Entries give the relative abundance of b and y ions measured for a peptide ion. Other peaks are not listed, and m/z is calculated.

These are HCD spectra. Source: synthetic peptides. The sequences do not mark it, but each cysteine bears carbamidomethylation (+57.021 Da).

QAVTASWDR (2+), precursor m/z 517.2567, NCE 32
175.119	100	y1
200.103	22	b2
290.146	5	y2
299.171	16	b3
368.175	3	y6++
400.219	8	b4
417.709	2	y7++
471.256	2	b5
476.225	5	y3
558.288	1	b6
563.257	39	y4
634.294	54	y5
735.342	69	y6
834.410	45	y7
905.448	10	y8

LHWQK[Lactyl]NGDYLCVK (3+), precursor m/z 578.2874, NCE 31
136.075	1	Imm-Y
147.113	46	y1
246.181	26	y2
251.150	100	b2
283.148	4	b4++
383.206	8	b5++
406.212	1	y3
437.230	63	b3
440.227	4	b6++
468.738	11	b7++
519.296	2	y4
526.251	1	b8++
565.288	43	b4
584.787	1	y9++
664.325	3	b10++
765.404	26	b5
793.875	2	b12++
854.408	24	y7
879.447	3	b6
968.451	1	y8
1051.496	7	b8
1214.559	1	b9
1327.643	2	b10

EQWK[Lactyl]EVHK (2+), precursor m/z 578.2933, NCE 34
147.113	27	y1
258.108	33	b2
284.172	68	y2
356.703	5	y5++
383.240	30	y3
444.188	3	b3
449.743	24	y6++
512.283	56	y4
513.772	2	y7++
644.304	2	b4
712.399	85	y5
773.346	2	b5
872.415	1	b6
898.478	100	y6
1026.537	1	y7

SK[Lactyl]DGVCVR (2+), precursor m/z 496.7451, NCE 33
175.119	100	y1
274.187	19	y2
288.155	85	b2
403.182	36	b3
533.286	7	y4
590.308	20	y5

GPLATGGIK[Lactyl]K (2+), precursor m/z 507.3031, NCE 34
147.113	12	y1
155.081	100	b2
268.166	35	b3
339.203	12	b4
347.229	49	y2
440.250	3	b5
460.313	6	y3
478.792	4	y9++
497.272	2	b6
517.334	10	y4
574.356	42	y5
667.377	2	b8
675.404	79	y6
746.441	83	y7
859.525	34	y8

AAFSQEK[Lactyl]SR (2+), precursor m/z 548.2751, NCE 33
143.081	13	b2
175.119	13	y1
262.151	11	y2
290.150	6	b3
296.158	1	y4++
360.188	3	y5++
377.182	5	b4
403.704	4	y6++
462.267	20	y3
477.238	6	y7++
505.241	1	b5
512.757	1	y8++
591.310	39	y4
634.283	1	b6
719.368	40	y5
806.400	100	y6
953.469	37	y7
1024.506	3	y8

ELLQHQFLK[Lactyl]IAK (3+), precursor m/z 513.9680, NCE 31
147.113	22	y1
218.150	10	y2
243.134	12	b2
266.179	1	y4++
311.171	2	b5++
322.721	1	y5++
331.234	7	y3
460.284	1	y7++
484.277	3	b4
528.814	19	y8++
531.350	13	y4
592.843	1	y9++
644.434	12	y5
649.385	7	y10++
705.927	2	y11++
749.394	100	b6
791.503	5	y6
896.462	1	b7
919.561	5	y7
1009.547	1	b8
1056.620	5	y8
1184.679	1	y9
1209.663	1	b9

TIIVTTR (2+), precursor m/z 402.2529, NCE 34
175.119	65	y1
215.139	25	b2
276.167	3	y2
377.214	18	y3
476.283	39	y4
589.367	100	y5
702.451	3	y6

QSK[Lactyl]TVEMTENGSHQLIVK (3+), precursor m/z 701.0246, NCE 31
147.113	100	y1
216.098	18	b2
246.181	80	y2
359.265	26	y3
373.190	2	b6++
412.753	5	y7++
416.214	13	b3
441.264	4	y8++
472.349	13	y4
489.234	1	b8++
498.285	23	y9++
517.262	8	b4
562.807	6	y10++
600.408	15	y5
613.330	22	y11++
616.330	13	b5
639.288	4	b11++
678.851	41	y12++
737.467	21	y6
743.372	31	y13++
751.333	1	b13++
792.906	31	y14++
824.499	13	y7
843.430	20	y15++
881.520	28	y8
943.488	1	y16++
977.461	2	b8
987.004	5	y17++
995.563	30	y9
1124.606	16	y10
1225.654	16	y11
1356.694	10	y12
1485.737	7	y13
1584.805	5	y14
1685.853	1	y15

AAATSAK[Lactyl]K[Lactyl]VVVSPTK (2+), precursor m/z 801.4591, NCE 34
143.081	42	b2
147.113	18	y1
214.119	28	b3
248.160	14	y2
315.166	16	b4
345.213	68	y3
402.198	6	b5
432.245	100	y4
473.235	6	b6
531.314	35	y5
565.345	10	y9++
630.382	45	y6
644.380	3	y11++
673.352	8	b7
729.451	49	y7
873.468	5	b8
929.567	59	y8
972.536	7	b9
1071.604	2	b10
1129.683	55	y9
1200.720	37	y10
1287.752	57	y11
1388.800	16	y12
1459.837	9	y13

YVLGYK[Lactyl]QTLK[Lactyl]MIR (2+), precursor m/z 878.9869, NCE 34
175.119	31	y1
263.139	57	b2
288.203	14	y2
376.223	4	b3
419.243	17	y3
433.245	6	b4
481.279	2	y7++
596.308	2	b5
619.360	24	y4
732.444	17	y5
833.491	50	y6
961.550	81	y7
1161.666	71	y8
1324.729	26	y9
1381.751	100	y10
1494.835	46	y11

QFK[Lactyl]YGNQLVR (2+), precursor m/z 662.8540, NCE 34
175.119	100	y1
276.134	4	b2
476.250	10	b3
686.394	33	y6
849.458	50	y7
1049.574	24	y8
1196.642	5	y9